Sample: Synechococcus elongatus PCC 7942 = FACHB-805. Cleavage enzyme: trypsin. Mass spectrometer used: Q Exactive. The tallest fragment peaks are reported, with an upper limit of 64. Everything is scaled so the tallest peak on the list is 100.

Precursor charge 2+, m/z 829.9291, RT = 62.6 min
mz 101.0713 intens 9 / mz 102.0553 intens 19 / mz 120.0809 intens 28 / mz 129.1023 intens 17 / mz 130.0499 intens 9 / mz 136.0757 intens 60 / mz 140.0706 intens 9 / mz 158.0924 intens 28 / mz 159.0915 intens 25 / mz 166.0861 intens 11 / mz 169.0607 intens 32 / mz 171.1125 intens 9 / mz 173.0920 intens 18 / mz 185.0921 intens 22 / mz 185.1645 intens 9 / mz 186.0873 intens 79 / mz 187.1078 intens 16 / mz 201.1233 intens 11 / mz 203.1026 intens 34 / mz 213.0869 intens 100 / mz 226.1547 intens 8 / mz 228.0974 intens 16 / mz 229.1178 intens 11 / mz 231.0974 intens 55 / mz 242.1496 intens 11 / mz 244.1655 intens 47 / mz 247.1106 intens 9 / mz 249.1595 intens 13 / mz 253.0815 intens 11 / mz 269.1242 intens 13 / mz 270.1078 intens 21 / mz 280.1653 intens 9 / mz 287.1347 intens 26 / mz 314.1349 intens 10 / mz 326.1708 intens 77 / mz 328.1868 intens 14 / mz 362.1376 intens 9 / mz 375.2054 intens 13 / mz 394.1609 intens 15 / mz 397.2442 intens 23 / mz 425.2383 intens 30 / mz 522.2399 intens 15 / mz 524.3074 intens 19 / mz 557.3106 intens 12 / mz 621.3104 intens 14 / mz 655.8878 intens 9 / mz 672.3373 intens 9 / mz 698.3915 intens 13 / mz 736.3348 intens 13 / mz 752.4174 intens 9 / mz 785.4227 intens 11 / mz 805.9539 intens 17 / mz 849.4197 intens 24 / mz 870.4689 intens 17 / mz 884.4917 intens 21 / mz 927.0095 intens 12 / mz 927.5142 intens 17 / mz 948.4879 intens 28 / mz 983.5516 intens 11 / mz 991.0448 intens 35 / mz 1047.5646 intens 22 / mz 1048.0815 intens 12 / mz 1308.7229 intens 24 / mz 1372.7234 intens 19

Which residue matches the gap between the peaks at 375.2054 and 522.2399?
Spacing 147.0345 -> methionine (M) with oxidation, residue mass 147.0354.

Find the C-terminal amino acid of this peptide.
Lysine [K].

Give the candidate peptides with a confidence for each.
NATPDLVVLDVM[Oxidation]MPK
Reliability: strong, 95%

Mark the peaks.
129.1023 = y1-H2O, 158.0924 = a2, 169.0607 = b2-NH3, 186.0873 = b2, 226.1547 = y2-H2O, 244.1655 = y2, 269.1242 = b3-H2O, 270.1078 = b3-NH3, 287.1347 = b3, 314.1349 = internal TPD, 326.1708 = internal PDL, 328.1868 = internal DLV, 362.1376 = internal DVM[Oxidation], 375.2054 = y3, 425.2383 = internal PDLV, 522.2399 = y4, 524.3074 = internal PDLVV, 557.3106 = y5-CH4SO, 621.3104 = y5, 672.3373 = y6-CH4SO, 736.3348 = y6, 785.4227 = y7-CH4SO, 849.4197 = y7, 884.4917 = y8-CH4SO, 948.4879 = y8, 983.5516 = y9-CH4SO, 1047.5646 = y9, 1308.7229 = y12-CH4SO, 1372.7234 = y12

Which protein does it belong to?
Probable transcriptional regulator ycf27 (Synpcc7942_1453, Q31N86), residues 47 to 61 (not unique: other genes encoding it, 1).

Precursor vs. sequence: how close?
The theoretical value, m/z 829.9282, yields a relative error of +1.0 ppm.

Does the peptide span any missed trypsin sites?
Zero missed sites.